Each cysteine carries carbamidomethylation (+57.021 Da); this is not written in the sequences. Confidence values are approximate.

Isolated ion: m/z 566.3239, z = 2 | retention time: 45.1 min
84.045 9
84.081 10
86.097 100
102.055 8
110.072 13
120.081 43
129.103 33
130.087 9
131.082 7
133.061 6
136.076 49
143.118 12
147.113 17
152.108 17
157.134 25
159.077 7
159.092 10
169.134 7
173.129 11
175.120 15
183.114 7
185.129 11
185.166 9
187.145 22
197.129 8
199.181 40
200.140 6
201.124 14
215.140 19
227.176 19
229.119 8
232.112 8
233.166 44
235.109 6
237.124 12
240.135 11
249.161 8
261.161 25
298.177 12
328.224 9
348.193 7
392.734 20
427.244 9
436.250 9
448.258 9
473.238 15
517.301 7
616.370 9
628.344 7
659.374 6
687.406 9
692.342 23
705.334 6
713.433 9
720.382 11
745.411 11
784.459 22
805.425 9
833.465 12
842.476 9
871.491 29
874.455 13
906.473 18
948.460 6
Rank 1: IFSPAVADALK [99%]
Calculated mass: 1130.6336 Da
Precursor mass error: -0.3 ppm
Bond coverage: 6 of 10
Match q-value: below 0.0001
Order not fixed by the main ion series: I1-F2, A7-L10
Marked peaks: 147.113 y1+; 517.301 y5+; 616.370 y6+; 687.406 y7+; 784.459 y8+; 392.734 y8++; 871.491 y9+; 436.250 y9++; 261.161 b2+; 348.193 b3+; 129.103 y1-H2O+; 130.087 y1-NH3+; 427.244 y9-H2O++; 233.166 a2+; 84.081 imm(K-NH3); 86.097 imm(L/I); 120.081 imm(F)

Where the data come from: Sample conditions: organism: mouse cecal microbiota; treatment: 100% U-13C glucose labelling; medium: deoxygenated M9 medium with 0.3 g/L sodium thioglycolate; setting: anaerobic incubation. Protein cleavage by trypsin. MS/MS on Orbitrap Fusion Lumos, fragmentation by HCD.